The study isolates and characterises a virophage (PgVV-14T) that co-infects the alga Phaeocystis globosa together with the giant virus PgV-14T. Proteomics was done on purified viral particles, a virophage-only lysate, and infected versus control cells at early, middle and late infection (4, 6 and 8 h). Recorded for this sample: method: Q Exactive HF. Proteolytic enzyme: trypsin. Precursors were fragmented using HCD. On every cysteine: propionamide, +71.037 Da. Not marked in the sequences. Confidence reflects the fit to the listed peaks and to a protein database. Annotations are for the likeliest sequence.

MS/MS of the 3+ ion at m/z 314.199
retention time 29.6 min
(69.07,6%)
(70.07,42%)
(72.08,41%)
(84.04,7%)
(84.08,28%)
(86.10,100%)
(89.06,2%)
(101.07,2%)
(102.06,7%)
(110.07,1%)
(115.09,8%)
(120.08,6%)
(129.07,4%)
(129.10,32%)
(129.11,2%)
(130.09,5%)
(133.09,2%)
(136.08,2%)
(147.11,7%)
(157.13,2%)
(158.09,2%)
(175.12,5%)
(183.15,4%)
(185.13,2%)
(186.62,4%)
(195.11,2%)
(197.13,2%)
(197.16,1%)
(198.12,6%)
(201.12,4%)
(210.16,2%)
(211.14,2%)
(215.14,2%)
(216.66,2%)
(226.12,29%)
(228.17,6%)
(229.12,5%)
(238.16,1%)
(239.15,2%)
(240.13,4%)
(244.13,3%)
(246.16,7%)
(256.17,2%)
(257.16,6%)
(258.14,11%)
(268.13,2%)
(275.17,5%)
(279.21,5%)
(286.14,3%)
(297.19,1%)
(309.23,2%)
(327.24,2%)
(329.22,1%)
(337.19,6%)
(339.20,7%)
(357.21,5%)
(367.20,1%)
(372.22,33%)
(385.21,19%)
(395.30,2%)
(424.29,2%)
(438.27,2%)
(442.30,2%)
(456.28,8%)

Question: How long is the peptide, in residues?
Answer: 8 residues.

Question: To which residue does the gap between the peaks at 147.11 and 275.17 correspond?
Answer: The difference is 128.06, which corresponds to glutamine (Q), residue mass 128.06.

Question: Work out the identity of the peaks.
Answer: 147.11 y1 +K | 275.17 y2 +Q | 372.22 y3 +P | 186.62 y3^2 | 357.21 y6^2 +VEI | 228.17 b2 +VK | 327.24 b3 +V | 456.28 b4 +E | 129.10 y1-H2O | 130.09 y1-NH3 | 257.16 y2-H2O | 258.14 y2-NH3 | 210.16 b2-H2O | 211.14 b2-NH3 | 309.23 b3-H2O | 438.27 b4-H2O | 198.12 internal PQ-CO | 201.12 internal VE-CO | 226.12 internal PQ | 229.12 internal VE | 339.20 internal IPQ | 70.07 Imm-P | 72.08 Imm-V | 84.04 Imm-E-H2O | 84.08 Imm-K-NH3 | 86.10 Imm-L/I | 101.07 Imm-Q | 102.06 Imm-E

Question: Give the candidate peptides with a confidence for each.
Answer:
1) VKVEIPQK (very high)

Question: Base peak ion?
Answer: It is Imm-L/I at m/z 86.10: the immonium ion of leucine or isoleucine.

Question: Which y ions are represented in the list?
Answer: y1, y2, y3 and y6.

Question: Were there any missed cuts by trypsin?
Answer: Yes, 1; the enzyme did not cut after K2.

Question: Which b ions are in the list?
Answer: b2, b3 and b4.